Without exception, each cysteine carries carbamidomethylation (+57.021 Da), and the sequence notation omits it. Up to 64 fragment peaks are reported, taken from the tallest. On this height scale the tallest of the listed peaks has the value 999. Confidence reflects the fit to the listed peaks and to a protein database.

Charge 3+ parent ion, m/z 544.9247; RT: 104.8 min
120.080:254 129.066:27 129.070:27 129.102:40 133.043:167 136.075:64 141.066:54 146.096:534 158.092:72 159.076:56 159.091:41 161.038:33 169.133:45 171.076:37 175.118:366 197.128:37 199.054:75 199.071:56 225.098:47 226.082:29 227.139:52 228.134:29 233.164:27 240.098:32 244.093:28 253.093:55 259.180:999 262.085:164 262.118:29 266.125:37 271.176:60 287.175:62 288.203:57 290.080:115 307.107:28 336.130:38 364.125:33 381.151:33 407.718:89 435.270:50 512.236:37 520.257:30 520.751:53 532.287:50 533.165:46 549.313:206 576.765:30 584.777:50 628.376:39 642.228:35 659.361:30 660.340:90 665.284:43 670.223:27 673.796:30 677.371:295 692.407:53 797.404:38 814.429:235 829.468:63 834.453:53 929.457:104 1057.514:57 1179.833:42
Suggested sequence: [Delta:H(2)C(2)]-FICEQDHQNFLR (confidence 85%); other (confidence 15%)
PTMs: an acetaldehyde adduct on the N-terminus; Calculated mass: 1631.7515 Da; Mass error: +0.5 ppm; Order taken from the database: F1-I2, C3-E4
Peaks accounted for:
ion	m/z
immonium F	120.080
immonium C(cam)	133.043
a1	146.096
y1-NH3	158.092
y1	175.118
int DH-CO	225.098
int QD	244.093
int DH	253.093
a2	259.180
int CE-CO	262.085
int NF	262.118
int HQ	266.125
y2-NH3	271.176
b2	287.175
y2	288.203
int CE	290.080
int QDH	381.151
y6^2+	407.718
y3	435.270
y8-H2O^2+	520.257
y8-NH3^2+	520.751
y4-NH3	532.287
int CEQD	533.165
y4	549.313
y9-H2O^2+	584.777
y5-NH3	660.340
y10-NH3^2+	665.284
y10^2+	673.796
y5	677.371
y6-NH3	797.404
y6	814.429
y7	929.457
y8	1057.514

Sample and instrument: Derived from Homo sapiens. Recorded for this sample: strain: OCI-AML5; material: cells. Enzyme: trypsin. Recorded with HCD fragmentation (instrument: Q Exactive HF).